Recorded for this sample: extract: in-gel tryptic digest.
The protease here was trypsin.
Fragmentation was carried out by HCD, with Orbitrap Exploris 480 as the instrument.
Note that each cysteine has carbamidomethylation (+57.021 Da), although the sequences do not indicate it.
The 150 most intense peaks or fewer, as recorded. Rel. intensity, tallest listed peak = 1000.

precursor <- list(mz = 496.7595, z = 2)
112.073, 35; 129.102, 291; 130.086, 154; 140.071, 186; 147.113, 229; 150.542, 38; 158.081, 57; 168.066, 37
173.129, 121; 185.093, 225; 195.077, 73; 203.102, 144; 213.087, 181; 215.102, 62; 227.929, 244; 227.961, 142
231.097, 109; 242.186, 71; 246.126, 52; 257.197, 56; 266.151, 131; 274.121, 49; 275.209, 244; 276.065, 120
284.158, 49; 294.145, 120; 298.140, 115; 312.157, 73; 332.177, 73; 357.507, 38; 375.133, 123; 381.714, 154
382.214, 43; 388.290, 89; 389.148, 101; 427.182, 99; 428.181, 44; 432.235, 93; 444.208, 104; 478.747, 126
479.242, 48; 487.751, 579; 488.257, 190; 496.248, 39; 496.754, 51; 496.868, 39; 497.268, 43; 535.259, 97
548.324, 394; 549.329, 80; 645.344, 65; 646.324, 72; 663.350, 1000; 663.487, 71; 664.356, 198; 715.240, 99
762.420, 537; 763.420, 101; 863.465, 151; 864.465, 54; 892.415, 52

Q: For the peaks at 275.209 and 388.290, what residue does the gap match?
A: gap=113.081; residue=leucine or isoleucine (L/I); residue mass=113.084

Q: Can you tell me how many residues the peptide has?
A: 8 residues long.

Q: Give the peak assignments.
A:
m/z 663.350: y5
m/z 487.751: prec-18^2
m/z 762.420: y6
m/z 548.324: y4
m/z 129.102: y1-18
m/z 275.209: y2
m/z 147.113: y1
m/z 664.356: y5 isotope
m/z 488.257: prec-18^2 isotope
m/z 213.087: b2-18
m/z 381.714: y6^2
m/z 130.086: y1-17
m/z 863.465: y7
m/z 203.102: a2
m/z 266.151: y4-17^2
m/z 375.133: int VDC
m/z 276.065: int DC
m/z 231.097: b2
m/z 763.420: y6 isotope
m/z 389.148: int DCL
m/z 427.182: b4-18
m/z 432.235: y7^2
m/z 388.290: y3
m/z 549.329: y4 isotope
m/z 332.177: y5^2
m/z 312.157: b3-18
m/z 646.324: y5-17
m/z 242.186: int LK
m/z 645.344: y5-18
m/z 215.102: int VD
m/z 257.197: y2-18
m/z 864.465: y7 isotope
m/z 246.126: int CL-28
m/z 496.754: prec^2
m/z 274.121: int CL
m/z 382.214: y6^2 isotope

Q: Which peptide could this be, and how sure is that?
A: ETVDCLKK, very high, 99%

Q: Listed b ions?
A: b2.

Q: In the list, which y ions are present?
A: y1, y2, y3, y4, y5, y6 and y7.